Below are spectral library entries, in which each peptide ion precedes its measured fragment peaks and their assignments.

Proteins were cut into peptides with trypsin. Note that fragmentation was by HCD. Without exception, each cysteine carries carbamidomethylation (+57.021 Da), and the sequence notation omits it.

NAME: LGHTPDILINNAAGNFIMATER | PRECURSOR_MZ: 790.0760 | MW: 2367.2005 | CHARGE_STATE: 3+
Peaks
172.07, 15 [internal GN]
173.13, 25
175.12, 33 [y1+]
185.17, 11
201.12, 13
213.16, 12
228.13, 13 [internal IN]
229.09, 18 [internal NN]
239.11, 13 [internal HT]
287.10, 12
300.13, 16 [internal NNA]
303.21, 16
308.17, 15 [b3+]
405.21, 14 [y3+]
409.22, 27 [b4+]
476.25, 26 [y4+]
574.30, 14
607.29, 67 [y5+]
621.30, 14 [b6+]
687.38, 16
716.37, 26 [b7-H2O+]
720.37, 55 [y6+]
734.38, 33 [b7+]
773.42, 14
802.41, 26
829.46, 20 [b8-H2O+]
847.47, 55 [b8+]
867.44, 28 [y7+]
942.55, 10 [b9-H2O+]
960.55, 21 [b9+]
981.48, 25 [y8+]
986.55, 20
992.99, 10
1021.48, 11 [y9-NH3+]
1038.50, 100 [y9+]
1074.60, 11 [b10+]
1109.54, 88 [y10+]
1180.58, 21 [y11+]
1294.63, 15 [y12+]
1408.67, 14 [y13+]
Estimated confidence: 0.99

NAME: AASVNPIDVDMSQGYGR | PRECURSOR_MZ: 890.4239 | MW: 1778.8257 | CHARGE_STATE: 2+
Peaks
136.08, 11 [imm Y]
141.07, 4
143.08, 9 [b2+]
159.11, 11 [internal SV-CO]
175.12, 5 [y1+]
183.15, 9 [internal PI-CO]
187.11, 11 [internal SV]
211.14, 6 [internal PI]
212.10, 26 [b3-H2O+]
214.12, 5 [internal VN]
230.11, 22 [b3+]
232.14, 6 [y2+]
283.18, 9
301.15, 7 [internal SVN]
301.19, 6 [a4+]
308.16, 5
311.17, 17 [b4-H2O+]
325.19, 5 [internal NPI]
326.18, 9
329.18, 5 [b4+]
380.19, 6
398.20, 5 [internal SVNP]
425.22, 6 [b5-H2O+]
426.20, 8 [b5-NH3+]
443.22, 6 [b5+]
452.23, 7 [y4+]
540.27, 5 [b6+]
667.32, 9 [y6+]
669.31, 12 [y12++]
761.40, 5
798.36, 28 [y7+]
913.38, 28 [y8+]
1012.45, 30 [y9+]
1075.51, 6
1127.48, 41 [y10+]
1146.54, 10
1240.57, 11 [y11+]
1246.60, 5
1337.62, 100 [y12+]
1451.65, 33 [y13+]
Estimated confidence: 0.99